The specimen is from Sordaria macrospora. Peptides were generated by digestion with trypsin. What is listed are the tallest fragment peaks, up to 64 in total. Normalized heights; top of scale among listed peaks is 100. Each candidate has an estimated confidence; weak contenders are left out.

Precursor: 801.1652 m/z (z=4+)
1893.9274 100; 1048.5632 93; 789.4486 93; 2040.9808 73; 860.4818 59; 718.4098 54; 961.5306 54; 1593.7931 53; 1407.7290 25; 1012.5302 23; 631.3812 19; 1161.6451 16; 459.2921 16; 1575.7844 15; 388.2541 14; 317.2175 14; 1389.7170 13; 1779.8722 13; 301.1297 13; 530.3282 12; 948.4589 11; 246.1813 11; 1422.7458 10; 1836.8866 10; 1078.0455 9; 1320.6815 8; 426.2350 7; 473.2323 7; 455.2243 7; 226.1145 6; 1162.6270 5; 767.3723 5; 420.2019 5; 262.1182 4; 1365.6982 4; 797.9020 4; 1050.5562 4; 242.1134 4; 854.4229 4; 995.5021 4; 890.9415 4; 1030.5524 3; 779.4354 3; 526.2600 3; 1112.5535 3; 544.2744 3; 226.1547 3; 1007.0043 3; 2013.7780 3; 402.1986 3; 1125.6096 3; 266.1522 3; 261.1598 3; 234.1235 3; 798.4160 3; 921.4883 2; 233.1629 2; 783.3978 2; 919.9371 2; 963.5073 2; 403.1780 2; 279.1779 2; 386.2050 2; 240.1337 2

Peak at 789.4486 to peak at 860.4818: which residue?
The spacing of 71.0332 matches alanine (A), whose residue mass is 71.0371.

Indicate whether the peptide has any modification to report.
Nope.

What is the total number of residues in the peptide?
33 residues.

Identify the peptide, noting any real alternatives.
* KPAEKPQPAASTGGSWWGGFLSTAASTAAAAVK (high)

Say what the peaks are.
b2 = 226.15 | internal-FL-CO = 233.16 | internal-PAA = 240.13 | y2 = 246.18 | internal-FL = 261.16 | internal-GGF = 262.12 | b3-H2O = 279.18 | internal-WGG = 301.13 | y3 = 317.22 | y4 = 388.25 | b4 = 426.24 | y5 = 459.29 | y6 = 530.33 | y7 = 631.38 | y8 = 718.41 | b7 = 779.44 | y9 = 789.45 | y10 = 860.48 | y11 = 961.53 | y12-H2O = 1030.55 | y12 = 1048.56 | b22-NH3++ = 1112.55 | y13 = 1161.65 | b14 = 1320.68 | b15-H2O = 1389.72 | b15 = 1407.73 | y16 = 1422.75 | b16-H2O = 1575.78 | b16 = 1593.79 | b17 = 1779.87 | b18 = 1836.89 | b19 = 1893.93 | b20 = 2040.98

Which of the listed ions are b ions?
b2, b4, b7, b14, b15, b16, b17, b18, b19 and b20.

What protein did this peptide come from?
Maintenance of telomere capping protein 1 (SMACR_00555, A0A8S9A306), residues 194 to 226.